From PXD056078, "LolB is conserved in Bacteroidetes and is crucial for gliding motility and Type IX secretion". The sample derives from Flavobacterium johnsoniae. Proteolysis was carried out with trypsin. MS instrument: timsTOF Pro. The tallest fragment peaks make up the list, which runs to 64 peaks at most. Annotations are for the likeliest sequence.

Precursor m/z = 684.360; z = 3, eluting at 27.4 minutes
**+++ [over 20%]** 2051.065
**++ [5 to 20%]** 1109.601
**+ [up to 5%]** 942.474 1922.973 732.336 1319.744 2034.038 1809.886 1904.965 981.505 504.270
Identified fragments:
732.336: y7
942.474: y9
1809.886: y16
1922.973: y17
981.505: b8
1109.601: b9
1319.744: b11
1904.965: b17
2051.065: p
Proposed peptide: KLFDKDAYKPLPMGDGQK (90%)
Calculated mass: 2050.0557 Da | Bonds covered: 6 of 17 | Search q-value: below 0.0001